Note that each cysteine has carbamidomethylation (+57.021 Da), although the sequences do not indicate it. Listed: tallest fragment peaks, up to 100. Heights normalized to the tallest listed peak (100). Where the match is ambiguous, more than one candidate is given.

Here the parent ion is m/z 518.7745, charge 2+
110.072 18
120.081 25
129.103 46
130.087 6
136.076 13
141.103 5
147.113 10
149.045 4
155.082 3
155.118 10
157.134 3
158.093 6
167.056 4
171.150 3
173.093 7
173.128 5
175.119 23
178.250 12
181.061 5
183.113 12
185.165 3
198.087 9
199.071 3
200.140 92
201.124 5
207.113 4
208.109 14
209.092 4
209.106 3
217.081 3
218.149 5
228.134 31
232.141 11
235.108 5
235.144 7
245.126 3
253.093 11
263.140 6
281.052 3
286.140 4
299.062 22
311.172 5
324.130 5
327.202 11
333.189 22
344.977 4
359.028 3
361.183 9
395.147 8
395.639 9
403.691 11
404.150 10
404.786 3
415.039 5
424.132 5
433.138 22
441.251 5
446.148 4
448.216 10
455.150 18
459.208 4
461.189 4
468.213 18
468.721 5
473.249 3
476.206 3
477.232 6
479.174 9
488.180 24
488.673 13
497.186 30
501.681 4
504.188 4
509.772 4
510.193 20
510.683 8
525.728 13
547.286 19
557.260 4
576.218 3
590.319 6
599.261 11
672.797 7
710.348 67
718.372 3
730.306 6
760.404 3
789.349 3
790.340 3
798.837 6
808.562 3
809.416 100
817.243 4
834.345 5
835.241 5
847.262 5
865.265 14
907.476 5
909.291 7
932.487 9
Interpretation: NIVYVDASR
Probability: 50%
Not ruled out: NLVYVDASR 50%
Leucine and isoleucine cannot be told apart here.
Peak labels for the leading candidate: 136.076 is Y immonium; 158.093 is y1-NH3; 175.119 is y1; 200.140 is a2; 228.134 is b2; 245.126 is y2-NH3; 286.140 is int. VDA; 327.202 is b3; 333.189 is y3; 448.216 is y4; 477.232 is int. VYVD; 509.772 is prec-H2O^2; 547.286 is y5; 710.348 is y6; 809.416 is y7

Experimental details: Taxonomy: Moorella thermoacetica ATCC 39073. Sample conditions: strain: ATCC 39073. Protein cleavage by trypsin. Instrument: Orbitrap Fusion Lumos; fragmentation: HCD.